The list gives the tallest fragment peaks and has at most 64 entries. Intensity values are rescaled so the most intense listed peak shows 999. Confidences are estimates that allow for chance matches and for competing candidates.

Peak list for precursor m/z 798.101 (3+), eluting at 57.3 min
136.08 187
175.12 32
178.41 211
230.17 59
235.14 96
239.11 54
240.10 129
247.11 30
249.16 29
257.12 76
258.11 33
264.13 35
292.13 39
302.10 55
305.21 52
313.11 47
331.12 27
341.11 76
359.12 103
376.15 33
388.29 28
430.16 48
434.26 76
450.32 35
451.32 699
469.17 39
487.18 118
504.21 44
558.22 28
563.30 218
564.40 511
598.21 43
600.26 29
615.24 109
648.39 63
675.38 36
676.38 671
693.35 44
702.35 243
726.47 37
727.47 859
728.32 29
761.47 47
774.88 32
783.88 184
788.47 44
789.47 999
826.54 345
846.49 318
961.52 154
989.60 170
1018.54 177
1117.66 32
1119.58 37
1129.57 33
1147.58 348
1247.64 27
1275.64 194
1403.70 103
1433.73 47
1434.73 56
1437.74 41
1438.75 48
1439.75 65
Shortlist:
1) [TMTpro]-EEIIGN[Deamidated]GEQQYVYLK[TMTpro]	0.99
Modified residues: a TMTpro tag on the N-terminus, deamidation on N6 and a TMTpro tag on K15
Chemical formula: C96[13C]14H172N20[15N]4O34
Monoisotopic mass: 2391.2819 Da
Protein match: Endoribonuclease LACTB2 (LACTB2, Q53H82)
Residues: 111-125
Organism: Homo sapiens
Fragment matches: 451.32 -> y1, 564.40 -> y2, 727.47 -> y3, 826.54 -> y4, 989.60 -> y5, 1117.66 -> y6, 434.26 -> b1, 563.30 -> b2, 676.38 -> b3, 789.47 -> b4, 846.49 -> b5, 961.52 -> b6, 1018.54 -> b7, 1147.58 -> b8, 1275.64 -> b9, 1403.70 -> b10, 1129.57 -> b8-H2O, 648.39 -> a3, 761.47 -> a4, 1119.58 -> a8, 1247.64 -> a9, 240.10 -> internal EQ-H2O, 257.12 -> internal QQ, 258.11 -> internal EQ, 264.13 -> internal QY-CO, 292.13 -> internal QY, 302.10 -> internal N[Deamidated]GE, 359.12 -> internal GN[Deamidated]GE, 430.16 -> internal N[Deamidated]GEQ, 136.08 -> imm. Y, 305.21 -> intact tag

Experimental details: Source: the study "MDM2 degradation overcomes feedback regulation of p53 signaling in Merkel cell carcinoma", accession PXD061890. Species: Homo sapiens. Proteolysis: trypsin. MS2 spectra: HCD, acquired on Orbitrap Fusion Lumos.